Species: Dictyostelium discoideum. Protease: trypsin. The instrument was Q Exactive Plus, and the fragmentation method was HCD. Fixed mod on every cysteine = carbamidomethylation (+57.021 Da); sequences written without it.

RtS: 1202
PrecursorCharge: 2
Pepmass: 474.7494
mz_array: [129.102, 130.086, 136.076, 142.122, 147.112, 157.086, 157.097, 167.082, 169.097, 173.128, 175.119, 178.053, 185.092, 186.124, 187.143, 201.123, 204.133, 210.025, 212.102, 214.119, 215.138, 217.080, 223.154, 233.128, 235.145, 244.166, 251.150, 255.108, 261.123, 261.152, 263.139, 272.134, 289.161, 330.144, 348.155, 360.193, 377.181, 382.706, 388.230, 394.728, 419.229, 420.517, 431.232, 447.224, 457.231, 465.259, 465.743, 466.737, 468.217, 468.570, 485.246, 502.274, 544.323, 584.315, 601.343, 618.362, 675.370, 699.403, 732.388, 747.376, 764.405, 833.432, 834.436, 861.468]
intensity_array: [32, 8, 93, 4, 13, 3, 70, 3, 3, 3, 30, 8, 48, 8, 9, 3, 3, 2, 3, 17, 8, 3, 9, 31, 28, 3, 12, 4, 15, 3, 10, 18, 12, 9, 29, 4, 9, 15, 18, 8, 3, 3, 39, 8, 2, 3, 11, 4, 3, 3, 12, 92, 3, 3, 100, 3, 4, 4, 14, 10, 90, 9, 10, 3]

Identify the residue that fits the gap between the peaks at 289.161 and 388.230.
The gap comes to 99.069. The residue that fits is valine (V), residue mass 99.068.

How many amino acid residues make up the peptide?
8 residues.

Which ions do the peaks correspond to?
175.119 -> y1, 289.161 -> y2, 388.230 -> y3, 502.274 -> y4, 601.343 -> y5, 764.405 -> y6, 382.706 -> y6 2+, 431.232 -> y7 2+, 185.092 -> b2, 348.155 -> b3, 447.224 -> b4, 272.134 -> y2-NH3, 485.246 -> y4-NH3, 584.315 -> y5-NH3, 747.376 -> y6-NH3, 167.082 -> b2-H2O, 330.144 -> b3-H2O, 157.097 -> a2, 419.229 -> a4, 465.743 -> precursor-H2O 2+, 186.124 -> int VN-CO, 214.119 -> int VN, 233.128 -> int PY-CO, 235.145 -> int YV-CO, 261.123 -> int PY, 263.139 -> int YV, 360.193 -> int PYV, 377.181 -> int YVN, 136.076 -> imm. Y

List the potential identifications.
#1 SPYVNVNR (very high)

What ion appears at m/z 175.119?
The identity of the m/z 175.119 peak is y1: the last residue (R), charge 1+.

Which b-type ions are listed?
b2, b3 and b4.

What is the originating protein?
Glutathione S-transferase domain-containing protein (efa1G, B0G141), residues 179 to 186.